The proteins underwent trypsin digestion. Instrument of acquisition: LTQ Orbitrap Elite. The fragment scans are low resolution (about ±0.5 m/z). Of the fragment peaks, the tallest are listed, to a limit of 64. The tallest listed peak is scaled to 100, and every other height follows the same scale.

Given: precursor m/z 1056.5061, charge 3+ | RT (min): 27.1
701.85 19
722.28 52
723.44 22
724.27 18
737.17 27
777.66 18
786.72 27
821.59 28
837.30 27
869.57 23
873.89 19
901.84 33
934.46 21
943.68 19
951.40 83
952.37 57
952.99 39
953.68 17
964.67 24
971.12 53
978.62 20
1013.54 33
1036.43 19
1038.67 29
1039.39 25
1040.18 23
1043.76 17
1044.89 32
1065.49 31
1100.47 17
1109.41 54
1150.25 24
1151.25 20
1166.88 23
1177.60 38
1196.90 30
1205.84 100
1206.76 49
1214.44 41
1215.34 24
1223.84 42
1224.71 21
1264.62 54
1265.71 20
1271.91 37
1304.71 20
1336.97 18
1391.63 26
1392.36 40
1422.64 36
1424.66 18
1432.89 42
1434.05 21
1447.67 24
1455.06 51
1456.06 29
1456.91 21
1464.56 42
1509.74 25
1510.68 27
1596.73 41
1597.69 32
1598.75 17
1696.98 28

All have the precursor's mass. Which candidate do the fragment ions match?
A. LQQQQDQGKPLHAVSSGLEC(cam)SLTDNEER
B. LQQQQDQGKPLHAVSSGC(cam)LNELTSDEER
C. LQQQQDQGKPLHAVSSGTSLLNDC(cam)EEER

(C)

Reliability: 99%
Fragment assignments: 722.28 [y5], 837.30 [y6], 951.40 [y7], 1177.60 [y9], 1264.62 [y10], 1422.64 [y12], 1509.74 [y13], 1596.73 [y14], 1150.25 [y21²⁺], 1214.44 [y22²⁺], 1271.91 [y23²⁺], 737.17 [b13²⁺], 786.72 [b14²⁺], 873.89 [b16²⁺], 901.84 [b17²⁺], 1109.41 [b21²⁺], 1223.84 [b23²⁺], 1432.89 [b26²⁺], 1043.76 [b20-H2O²⁺], 869.57 [b7 or b24³⁺], 943.68 [b18-H2O²⁺ or y17-H2O²⁺], 723.44 [y5+i], 952.37 [y7+i], 1265.71 [y10+i], 1510.68 [y13+i], 1597.69 [y14+i]